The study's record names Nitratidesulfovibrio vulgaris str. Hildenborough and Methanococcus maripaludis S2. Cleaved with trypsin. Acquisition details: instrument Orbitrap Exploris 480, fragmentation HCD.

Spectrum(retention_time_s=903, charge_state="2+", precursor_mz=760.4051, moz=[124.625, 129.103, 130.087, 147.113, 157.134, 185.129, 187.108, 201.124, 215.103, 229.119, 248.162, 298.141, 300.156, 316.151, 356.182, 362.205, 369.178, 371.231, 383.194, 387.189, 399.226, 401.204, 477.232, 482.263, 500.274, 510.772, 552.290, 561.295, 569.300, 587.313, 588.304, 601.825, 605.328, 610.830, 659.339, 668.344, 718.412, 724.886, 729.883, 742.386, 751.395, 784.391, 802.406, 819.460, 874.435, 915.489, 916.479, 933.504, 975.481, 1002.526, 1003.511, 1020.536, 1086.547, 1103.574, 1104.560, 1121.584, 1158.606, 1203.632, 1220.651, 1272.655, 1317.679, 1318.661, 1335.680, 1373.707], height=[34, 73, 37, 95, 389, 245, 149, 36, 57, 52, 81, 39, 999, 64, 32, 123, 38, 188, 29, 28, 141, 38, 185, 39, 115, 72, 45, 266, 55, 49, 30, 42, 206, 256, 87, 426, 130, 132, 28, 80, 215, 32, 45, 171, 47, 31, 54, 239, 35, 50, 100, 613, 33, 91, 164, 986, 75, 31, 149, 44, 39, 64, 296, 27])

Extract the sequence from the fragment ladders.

The precursor, m/z 760.4051 with charge state 2+, has neutral mass 1518.796 Da.

Beginning at water plus a proton (19.018), read the y ions from the C-terminus:
y1 147.113: +128.095 = K
y2 248.162: +101.049 = T
y3 362.205: +114.043 = N
y4 477.232: +115.027 = D
y5 605.328: +128.096 = K
y6 718.412: +113.084 = L/I
y7 819.460: +101.048 = T
y8 933.504: +114.044 = N
y9 1020.536: +87.032 = S
y10 1121.584: +101.048 = T
y11 1220.651: +99.067 = V
y12 1335.680: +115.029 = D
Last y ion to MH+: 184.12 = tentatively A + L/I, order unknown

b series read N-terminus first; origin at a proton (1.007):
b2 185.129: +184.122 = tentatively A + L/I, order unknown
b3 300.156: +115.027 = D
b4 399.226: +99.070 = V
b5 500.274: +101.048 = T
b(n) 915.489: +415.215 = an unresolved gap
b(n) 1158.606: +243.117 = tentatively D + K, or G + W, or R + S, order unknown
b(n) 1272.655: +114.049 = N
b(n) 1373.707: +101.052 = T
Gap between the last b ion and the whole peptide (MH+, less water): 128.09 = K

These steps get as far as <gap 184.122>DVTSNTLKDNTK, leaving the gaps open. Leu and Ile weigh the same, so both are written L.

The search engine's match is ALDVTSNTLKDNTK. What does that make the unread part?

AL weighs 184.121, for the gap of 184.122.
The peptide's calculated mass is 1518.789 Da.

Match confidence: near certain
Assigned peaks: y1-18 129.103 | y1-17 130.087 | y1 147.113 | a2 157.134 | b2 185.129 | int DV-28 187.108 | int VT 201.124 | int DV 215.103 | int LD 229.119 | y2 248.162 | int DVT-18 298.141 | b3 300.156 | int DVT 316.151 | y3 362.205 | a4 371.231 | b4 399.226 | y4 477.232 | b5-18 482.263 | b5 500.274 | y9(2+) 510.772 | y10-18(2+) 552.290 | y10(2+) 561.295 | b6-18 569.300 | y5-17 588.304 | y11-18(2+) 601.825 | y5 605.328 | y11(2+) 610.830 | y12-18(2+) 659.339 | y12(2+) 668.344 | y6 718.412 | y13(2+) 724.886 | precursor-18(2+) 751.395 | b8-18 784.391 | y7 819.460 | b9 915.489 | y8-17 916.479 | y8 933.504 | y9-18 1002.526 | y9-17 1003.511 | y9 1020.536 | y10-18 1103.574 | y10-17 1104.560 | y10 1121.584 | b11 1158.606 | y11-17 1203.632 | y11 1220.651 | b12 1272.655 | y12-18 1317.679 | y12-17 1318.661 | y12 1335.680 | b13 1373.707